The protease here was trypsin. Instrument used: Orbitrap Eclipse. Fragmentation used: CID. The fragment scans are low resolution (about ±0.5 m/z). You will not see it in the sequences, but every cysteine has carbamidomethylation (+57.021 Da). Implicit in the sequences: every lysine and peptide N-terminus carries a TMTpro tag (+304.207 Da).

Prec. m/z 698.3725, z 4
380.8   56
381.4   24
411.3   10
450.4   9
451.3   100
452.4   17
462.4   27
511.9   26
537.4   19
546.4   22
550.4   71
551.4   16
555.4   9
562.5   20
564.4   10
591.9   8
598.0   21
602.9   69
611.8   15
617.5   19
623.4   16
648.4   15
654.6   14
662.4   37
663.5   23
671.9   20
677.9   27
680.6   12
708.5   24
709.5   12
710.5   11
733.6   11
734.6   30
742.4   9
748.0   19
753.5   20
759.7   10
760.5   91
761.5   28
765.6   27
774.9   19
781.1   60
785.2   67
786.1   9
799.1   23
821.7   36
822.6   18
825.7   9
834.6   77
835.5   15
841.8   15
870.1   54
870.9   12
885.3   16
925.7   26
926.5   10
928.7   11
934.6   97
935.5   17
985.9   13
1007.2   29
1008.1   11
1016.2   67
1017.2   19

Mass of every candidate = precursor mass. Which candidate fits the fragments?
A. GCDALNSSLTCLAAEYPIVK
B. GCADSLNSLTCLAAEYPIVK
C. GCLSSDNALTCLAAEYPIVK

Choose A, GCDALNSSLTCLAAEYPIVK. Ion matches (b and y): 18 for A, 14 for B and 12 for C.

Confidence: 99%
Peaks accounted for: 451.3 -> y1+, 934.6 -> b15++, 760.5 -> y4+, 834.6 -> b13++, 550.4 -> y2+, 785.2 -> y11++, 1016.2 -> b16++, 380.8 -> y4++, 870.1 -> b14++, 662.4 -> b10++, 734.6 -> y10++, 761.5 -> y4+ iso1, 462.4 -> y5++, 663.5 -> y3+, 799.1 -> b12++, 562.5 -> y7++, 452.4 -> y1+ iso1, 885.3 -> y13++, 551.4 -> y2+ iso1, 841.8 -> y12++, 928.7 -> y14++, 742.4 -> b11++